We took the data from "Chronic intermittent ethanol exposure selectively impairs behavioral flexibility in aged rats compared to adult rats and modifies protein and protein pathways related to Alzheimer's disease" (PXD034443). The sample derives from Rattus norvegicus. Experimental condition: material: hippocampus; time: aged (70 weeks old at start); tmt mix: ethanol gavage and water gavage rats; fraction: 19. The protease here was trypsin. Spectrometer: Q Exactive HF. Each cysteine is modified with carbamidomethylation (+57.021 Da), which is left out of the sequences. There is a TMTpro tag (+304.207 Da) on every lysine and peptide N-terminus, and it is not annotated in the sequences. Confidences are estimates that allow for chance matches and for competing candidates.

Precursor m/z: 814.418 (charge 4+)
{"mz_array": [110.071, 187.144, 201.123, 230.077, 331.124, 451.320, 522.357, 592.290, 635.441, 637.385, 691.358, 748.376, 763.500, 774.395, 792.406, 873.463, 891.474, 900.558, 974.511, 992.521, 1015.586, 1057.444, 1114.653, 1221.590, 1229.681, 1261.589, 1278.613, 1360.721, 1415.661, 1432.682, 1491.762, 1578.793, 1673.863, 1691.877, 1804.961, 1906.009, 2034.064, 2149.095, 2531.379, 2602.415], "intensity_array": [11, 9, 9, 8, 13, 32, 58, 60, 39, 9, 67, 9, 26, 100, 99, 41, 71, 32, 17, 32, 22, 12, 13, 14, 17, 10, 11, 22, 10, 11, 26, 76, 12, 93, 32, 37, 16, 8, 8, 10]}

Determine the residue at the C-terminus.
Lysine, K.

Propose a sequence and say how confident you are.
DGDVTVTNDGATILSMMDVDHQIAK - near certain, 99%

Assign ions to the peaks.
imm H 110.071, int. VT 201.123, int. ND 230.077, int. TND 331.124, y1+ 451.320, y2+ 522.357, b3+ 592.290, y3+ 635.441, b4+ 691.358, y4+ 763.500, b5-H2O+ 774.395, b5+ 792.406, b6-H2O+ 873.463, b6+ 891.474, y5+ 900.558, b7-H2O+ 974.511, b7+ 992.521, y6+ 1015.586, y7+ 1114.653, b9+ 1221.590, y8+ 1229.681, b10-NH3+ 1261.589, b10+ 1278.613, y9+ 1360.721, b12-H2O+ 1432.682, y10+ 1491.762, y11+ 1578.793, y12-H2O+ 1673.863, y12+ 1691.877, y13+ 1804.961, y14+ 1906.009, y16+ 2034.064, y17+ 2149.095

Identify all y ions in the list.
y1, y2, y3, y4, y5, y6, y7, y8, y9, y10, y11, y12, y13, y14, y16 and y17.

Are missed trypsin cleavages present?
No.